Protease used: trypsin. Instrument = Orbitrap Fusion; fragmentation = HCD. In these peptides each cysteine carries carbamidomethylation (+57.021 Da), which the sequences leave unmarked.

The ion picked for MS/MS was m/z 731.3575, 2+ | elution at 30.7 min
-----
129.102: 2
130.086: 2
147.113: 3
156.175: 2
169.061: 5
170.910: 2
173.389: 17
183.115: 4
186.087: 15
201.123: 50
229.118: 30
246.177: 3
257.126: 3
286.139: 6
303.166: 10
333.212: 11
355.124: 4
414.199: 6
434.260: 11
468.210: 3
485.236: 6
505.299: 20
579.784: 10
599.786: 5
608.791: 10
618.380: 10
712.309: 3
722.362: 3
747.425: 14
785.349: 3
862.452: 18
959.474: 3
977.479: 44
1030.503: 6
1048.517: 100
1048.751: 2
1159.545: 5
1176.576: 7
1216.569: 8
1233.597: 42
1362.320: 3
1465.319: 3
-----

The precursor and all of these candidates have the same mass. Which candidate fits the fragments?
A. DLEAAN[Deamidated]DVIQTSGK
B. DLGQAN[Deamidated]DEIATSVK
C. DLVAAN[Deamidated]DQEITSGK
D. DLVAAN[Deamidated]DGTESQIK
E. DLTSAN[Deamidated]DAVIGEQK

Answer: B
Totals of matched b and y ions: 3 for A, 15 for B, 4 for C, 3 for D and 3 for E.

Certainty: very strong
Fragment matches:
y1 +K 147.113
y3 +SV 333.212
y4 +T 434.260
y5 +A 505.299
y6 +I 618.380
y7 +E 747.425
y8 +D 862.452
y9 +N[Deamidated] 977.479
y10 +A 1048.517
y11 +Q 1176.576
y12 +G 1233.597
b2 +DL 229.118
b3 +G 286.139
b4 +Q 414.199
b5 +A 485.236
y1-H2O 129.102
y1-NH3 130.086
y9-H2O 959.474
y10-H2O 1030.503
y11-NH3 1159.545
y11-H2O²⁺ 579.784
y12-NH3 1216.569
y12-NH3²⁺ 608.791
b5-NH3 468.210
a2 201.123
int. GQ 186.087
int. GQA 257.126